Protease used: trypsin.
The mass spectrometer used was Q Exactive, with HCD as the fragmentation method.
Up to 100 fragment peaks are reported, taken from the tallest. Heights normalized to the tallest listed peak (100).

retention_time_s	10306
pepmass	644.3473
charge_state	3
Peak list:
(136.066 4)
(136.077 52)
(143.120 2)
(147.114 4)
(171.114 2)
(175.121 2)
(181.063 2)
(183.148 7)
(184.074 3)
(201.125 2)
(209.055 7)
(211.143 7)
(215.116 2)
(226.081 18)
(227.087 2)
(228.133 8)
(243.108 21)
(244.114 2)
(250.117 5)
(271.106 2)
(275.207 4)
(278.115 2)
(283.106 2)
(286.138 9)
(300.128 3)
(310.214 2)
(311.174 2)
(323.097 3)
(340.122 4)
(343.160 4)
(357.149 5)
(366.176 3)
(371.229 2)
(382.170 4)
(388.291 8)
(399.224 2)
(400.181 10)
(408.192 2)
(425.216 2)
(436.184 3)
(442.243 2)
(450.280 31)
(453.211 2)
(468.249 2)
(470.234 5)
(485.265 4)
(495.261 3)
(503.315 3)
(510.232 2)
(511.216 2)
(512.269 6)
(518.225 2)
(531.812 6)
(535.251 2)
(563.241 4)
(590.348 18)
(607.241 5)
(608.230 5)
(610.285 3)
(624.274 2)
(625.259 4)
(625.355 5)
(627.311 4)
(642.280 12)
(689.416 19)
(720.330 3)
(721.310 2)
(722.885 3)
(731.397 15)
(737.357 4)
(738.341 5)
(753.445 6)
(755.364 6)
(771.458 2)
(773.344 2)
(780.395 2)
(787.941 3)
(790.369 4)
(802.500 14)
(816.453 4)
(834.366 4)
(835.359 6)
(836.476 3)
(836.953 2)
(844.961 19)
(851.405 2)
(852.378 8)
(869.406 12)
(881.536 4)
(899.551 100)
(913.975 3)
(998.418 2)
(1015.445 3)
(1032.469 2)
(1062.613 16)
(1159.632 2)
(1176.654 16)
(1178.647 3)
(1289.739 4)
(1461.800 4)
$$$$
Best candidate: no peptide assigned
Observed mass: 1930.020 Da